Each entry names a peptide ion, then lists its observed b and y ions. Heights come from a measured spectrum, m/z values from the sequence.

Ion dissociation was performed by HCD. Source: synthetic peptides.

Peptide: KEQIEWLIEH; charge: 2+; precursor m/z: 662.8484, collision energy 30
156.0768	100	y(1)
258.1448	6	b(2)
285.1194	37	y(2)
349.1870	1	y(5)²⁺
386.2034	7	b(3)
398.2034	19	y(3)
407.7083	1	b(6)²⁺
464.2504	2	b(7)²⁺
499.2875	7	b(4)
511.2875	10	y(4)
520.7924	1	b(8)²⁺
585.3137	1	b(9)²⁺
598.8010	1	y(9)²⁺
628.3301	8	b(5)
697.3668	12	y(5)
814.4094	9	b(6)
826.4094	11	y(6)
927.4935	16	b(7)
939.4935	7	y(7)
1040.5775	14	b(8)
1067.5520	7	y(8)
1169.6201	14	b(9)
1196.5946	8	y(9)

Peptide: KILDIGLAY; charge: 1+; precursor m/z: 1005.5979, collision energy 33
242.1863	13	b(2)
253.1183	18	y(2)
355.2704	42	b(3)
470.2973	99	b(4)
583.3813	88	b(5)
640.4028	61	b(6)
753.4869	100	b(7)
824.5240	98	b(8)

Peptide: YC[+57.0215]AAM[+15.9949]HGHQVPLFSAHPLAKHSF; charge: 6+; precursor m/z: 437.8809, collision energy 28
166.0863	28	y(1)
253.1183	31	y(2)
315.4549	5	b(8)³⁺
324.1013	41	b(2)
358.1411	41	b(9)³⁺
390.1772	52	y(3)
395.1384	12	b(3)
400.2267	64	y(7)²⁺
414.5524	4	y(11)³⁺
466.1755	9	b(4)
468.7561	26	y(8)²⁺
472.6787	58	b(8)²⁺
484.5980	26	y(13)³⁺
504.2747	13	y(9)²⁺
518.2722	16	y(4)
536.7080	100	b(9)²⁺
547.7907	65	y(10)²⁺
586.2422	41	b(10)²⁺
589.3093	28	y(5)
621.3250	90	y(11)²⁺
677.8669	37	y(12)²⁺
702.3933	18	y(6)
726.3933	10	y(13)²⁺
799.4461	100	y(7)
944.3502	14	b(8)
1094.5741	4	y(10)

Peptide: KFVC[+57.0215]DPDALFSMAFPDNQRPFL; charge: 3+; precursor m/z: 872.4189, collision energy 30
132.1019	12	y(1)
279.1703	6	y(2)
376.2231	19	y(3)
467.2104	5	b(8)²⁺
493.7563	33	y(8)²⁺
523.7524	9	b(9)²⁺
532.3242	7	y(4)
567.2905	17	y(9)²⁺
597.2866	13	b(10)²⁺
640.8026	22	b(11)²⁺
741.8414	9	b(13)²⁺
774.4257	13	y(6)
862.3763	4	b(7)
889.4526	11	y(7)
933.4135	11	b(8)
986.5054	100	y(8)
1046.4976	23	b(9)
1120.5168	5	b(19)²⁺
1133.5739	26	y(9)
1193.5659	8	b(10)
1204.6110	17	y(10)

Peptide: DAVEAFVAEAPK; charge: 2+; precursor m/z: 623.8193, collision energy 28
147.1128	4	y(1)
187.0713	96	b(2)
244.1656	35	y(2)
286.1397	72	b(3)
307.6790	1	y(6)²⁺
315.2027	29	y(3)
381.2133	1	y(7)²⁺
415.1823	29	b(4)
416.7318	1	y(8)²⁺
444.2453	16	y(4)
481.2531	2	y(9)²⁺
486.2195	20	b(5)
515.2824	40	y(5)
530.7873	12	y(10)²⁺
614.3508	39	y(6)
633.2878	10	b(6)
732.3563	4	b(7)
761.4192	68	y(7)
803.3934	2	b(8)
832.4564	84	y(8)
932.4360	2	b(9)
961.4989	100	y(9)
1003.4731	1	b(10)
1060.5674	12	y(10)
1131.6045	1	y(11)

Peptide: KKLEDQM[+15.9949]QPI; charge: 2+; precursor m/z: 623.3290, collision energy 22
132.1019	1	y(1)
229.1547	100	y(2)
257.1972	4	b(2)
357.2133	5	y(3)
370.2813	5	b(3)
499.3239	9	b(4)
504.2487	3	y(4)
509.2553	22	b(8)²⁺
557.7817	20	b(9)²⁺
632.3073	13	y(5)
742.4094	3	b(6)
747.3342	4	y(6)
876.3768	2	y(7)
889.4448	9	b(7)
989.4608	5	y(8)
1017.5034	84	b(8)
1117.5558	4	y(9)

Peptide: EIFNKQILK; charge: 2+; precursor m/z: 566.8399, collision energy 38
147.1128	100	y(1)
243.1339	34	b(2)
260.1969	34	y(2)
372.2423	6	y(6)²⁺
373.2809	14	y(3)
445.7766	14	y(7)²⁺
501.3395	21	y(4)
629.4344	24	y(5)
632.3402	12	b(5)
743.4774	22	y(6)
760.3988	19	b(6)
873.4828	9	b(7)
890.5458	43	y(7)

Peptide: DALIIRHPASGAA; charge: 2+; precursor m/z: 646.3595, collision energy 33
161.0921	28	y(2)
187.0713	45	b(2)
300.1554	82	b(3)
410.2454	20	b(7)²⁺
413.2395	17	b(4)
473.2354	30	y(6)
494.2903	38	b(9)²⁺
496.7854	12	y(10)²⁺
537.8063	15	b(10)²⁺
553.3275	15	y(11)²⁺
566.3171	35	b(11)²⁺
588.8460	13	y(12)²⁺
601.8356	43	b(12)²⁺
682.4246	32	b(6)
766.3954	41	y(8)
819.4835	100	b(7)
879.4796	68	y(9)
992.5636	48	y(10)

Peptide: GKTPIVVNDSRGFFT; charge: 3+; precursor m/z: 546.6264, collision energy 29
120.0655	87	y(1)
186.1237	58	b(2)
267.1339	29	y(2)
287.1714	34	b(3)
298.6920	6	b(6)²⁺
348.2262	6	b(7)²⁺
384.2242	6	b(4)
472.2170	2	y(8)²⁺
497.3082	39	b(5)
521.7513	4	y(9)²⁺
584.3276	3	b(11)²⁺
596.3766	68	b(6)
612.8384	9	b(12)²⁺
627.3250	5	y(5)
676.3539	3	y(12)²⁺
686.3726	42	b(13)²⁺
695.4450	11	b(7)
714.3569	43	y(6)
759.9068	30	b(14)²⁺
829.3839	39	y(7)
943.4268	100	y(8)
1042.4952	28	y(9)
1141.5636	5	y(10)